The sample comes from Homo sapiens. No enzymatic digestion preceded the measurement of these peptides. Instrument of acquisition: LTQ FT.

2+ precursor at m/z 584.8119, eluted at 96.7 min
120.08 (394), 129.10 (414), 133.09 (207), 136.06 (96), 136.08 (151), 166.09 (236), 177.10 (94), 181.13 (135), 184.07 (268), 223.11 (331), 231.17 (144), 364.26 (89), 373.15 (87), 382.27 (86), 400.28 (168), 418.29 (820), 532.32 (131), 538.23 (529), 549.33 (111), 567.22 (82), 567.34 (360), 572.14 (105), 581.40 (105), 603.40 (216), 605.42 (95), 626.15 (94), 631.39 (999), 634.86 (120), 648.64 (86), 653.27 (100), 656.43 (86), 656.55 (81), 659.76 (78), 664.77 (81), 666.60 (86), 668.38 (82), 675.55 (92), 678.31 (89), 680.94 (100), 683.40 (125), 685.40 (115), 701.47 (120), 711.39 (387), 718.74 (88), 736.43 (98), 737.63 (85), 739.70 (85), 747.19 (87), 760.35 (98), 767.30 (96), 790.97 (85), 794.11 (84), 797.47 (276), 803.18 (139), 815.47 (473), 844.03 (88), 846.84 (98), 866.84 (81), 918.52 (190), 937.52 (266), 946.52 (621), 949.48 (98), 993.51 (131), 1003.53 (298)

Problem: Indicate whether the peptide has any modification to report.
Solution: Nope.

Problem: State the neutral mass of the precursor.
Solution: Take the m/z, subtract 1.00728, multiply what remains by 2, and you get 1167.609 Da.

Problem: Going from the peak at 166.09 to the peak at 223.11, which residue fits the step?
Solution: Observed difference: 57.02. Matching residue: glycine (G). Residue mass: 57.02.

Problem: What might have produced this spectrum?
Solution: RVLYVPSMGF, very high

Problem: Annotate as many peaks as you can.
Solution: b5 (631.39) | b8 (946.52) | y5 (538.23) | b7 (815.47) | imm(F) (120.08) | y2 (223.11) | b9 (1003.53) | b7-H2O (797.47) | y1 (166.09) | a5 (603.40) | a8 (918.52) | imm(Y) (136.08) | b4 (532.32) | int. PSMG (373.15)

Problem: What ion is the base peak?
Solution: m/z 631.39 is identified as b5, representing the first 5 residues (RVLYV), charge 1+.